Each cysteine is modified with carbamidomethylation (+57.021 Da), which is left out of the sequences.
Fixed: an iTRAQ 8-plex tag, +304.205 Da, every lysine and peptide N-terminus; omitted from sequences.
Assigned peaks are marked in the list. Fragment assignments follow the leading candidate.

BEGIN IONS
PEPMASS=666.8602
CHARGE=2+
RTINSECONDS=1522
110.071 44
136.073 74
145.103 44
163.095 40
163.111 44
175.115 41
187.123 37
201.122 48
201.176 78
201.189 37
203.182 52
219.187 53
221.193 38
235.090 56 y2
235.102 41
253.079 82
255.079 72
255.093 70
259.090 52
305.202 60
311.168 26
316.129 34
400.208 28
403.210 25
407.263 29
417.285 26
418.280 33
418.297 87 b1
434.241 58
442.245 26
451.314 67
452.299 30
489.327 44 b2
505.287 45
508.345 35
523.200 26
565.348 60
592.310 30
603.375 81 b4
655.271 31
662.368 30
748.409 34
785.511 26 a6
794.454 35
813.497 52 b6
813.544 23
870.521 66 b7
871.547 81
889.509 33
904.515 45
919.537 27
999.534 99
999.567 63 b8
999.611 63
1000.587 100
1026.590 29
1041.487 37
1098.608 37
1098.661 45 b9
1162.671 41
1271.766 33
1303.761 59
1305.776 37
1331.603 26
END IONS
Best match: IAGGPLGEVTD
Confidence: 99%
Modified residues: only the fixed ones
Calculated monoisotopic mass: 1331.7239 Da
Cleavages seen: 7 of 10
Precursor neutral mass: 1331.706 Da
Order taken from the database: P5-L6, T10-D11

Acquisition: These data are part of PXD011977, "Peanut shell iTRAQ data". The origin of the sample is Arachis hypogaea. The proteins were cleaved with trypsin. Acquisition was done on TripleTOF 5600.